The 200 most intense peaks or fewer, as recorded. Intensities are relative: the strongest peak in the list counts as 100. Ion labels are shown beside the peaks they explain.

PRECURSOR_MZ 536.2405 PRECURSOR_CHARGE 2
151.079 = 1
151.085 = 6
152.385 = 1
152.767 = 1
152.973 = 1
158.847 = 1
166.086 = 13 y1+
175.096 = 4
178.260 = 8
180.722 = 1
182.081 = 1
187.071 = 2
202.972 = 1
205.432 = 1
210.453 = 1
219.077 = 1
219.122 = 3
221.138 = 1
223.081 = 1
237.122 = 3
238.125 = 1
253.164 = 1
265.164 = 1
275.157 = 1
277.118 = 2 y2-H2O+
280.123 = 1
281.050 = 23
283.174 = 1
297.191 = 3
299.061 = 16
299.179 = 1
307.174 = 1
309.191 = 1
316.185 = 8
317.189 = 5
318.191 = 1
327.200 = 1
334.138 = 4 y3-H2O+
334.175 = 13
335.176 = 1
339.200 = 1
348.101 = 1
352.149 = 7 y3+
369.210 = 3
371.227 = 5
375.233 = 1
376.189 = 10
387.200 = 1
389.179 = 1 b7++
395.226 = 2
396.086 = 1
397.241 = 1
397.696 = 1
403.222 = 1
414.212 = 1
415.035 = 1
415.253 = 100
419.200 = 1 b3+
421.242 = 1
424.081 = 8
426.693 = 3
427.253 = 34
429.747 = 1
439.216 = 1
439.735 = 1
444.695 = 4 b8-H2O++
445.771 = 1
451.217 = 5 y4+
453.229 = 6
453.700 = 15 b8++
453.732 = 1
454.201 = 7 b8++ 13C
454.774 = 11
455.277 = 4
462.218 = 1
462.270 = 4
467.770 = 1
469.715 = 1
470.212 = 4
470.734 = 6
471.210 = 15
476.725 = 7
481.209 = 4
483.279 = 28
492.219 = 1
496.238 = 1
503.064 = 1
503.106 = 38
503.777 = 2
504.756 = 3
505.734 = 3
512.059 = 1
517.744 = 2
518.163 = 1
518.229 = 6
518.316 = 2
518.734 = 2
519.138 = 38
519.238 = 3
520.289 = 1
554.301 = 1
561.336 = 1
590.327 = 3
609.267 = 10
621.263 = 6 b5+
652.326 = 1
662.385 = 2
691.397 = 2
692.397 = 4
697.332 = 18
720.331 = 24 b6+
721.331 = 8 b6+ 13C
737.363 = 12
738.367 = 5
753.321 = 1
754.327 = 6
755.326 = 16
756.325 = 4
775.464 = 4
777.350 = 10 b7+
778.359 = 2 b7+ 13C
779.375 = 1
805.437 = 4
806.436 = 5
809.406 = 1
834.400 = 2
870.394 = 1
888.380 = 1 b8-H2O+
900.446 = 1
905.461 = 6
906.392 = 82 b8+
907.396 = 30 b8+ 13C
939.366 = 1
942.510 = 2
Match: RFDSDVGEF
Match confidence: 0.99
Other contenders: none close
Modified residues: none
Molecular formula: C47H66N12O17
Error: -0.4 ppm
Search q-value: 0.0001
Observed mass: 1070.466 Da
Looks chimeric with: KYGIQM[+15.9949]PAF, 2+, precursor 535.77. Ions: 237.12 y2+, 334.18 y3+, 462.27 b4+, 481.21 y4+, 590.33 b5+, 609.27 y5+, 737.36 b6+, 779.38 y7+

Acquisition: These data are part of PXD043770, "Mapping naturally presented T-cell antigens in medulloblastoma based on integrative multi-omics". Derived from Homo sapiens. Conditions of this sample: material: brain tumor tissue; clinical group: medulloblastoma; extract: HLA class I immunoprecipitation (W6/32). Proteolytic digestion was not part of the sample preparation. MS2 spectra: CID, acquired on Orbitrap Fusion Lumos.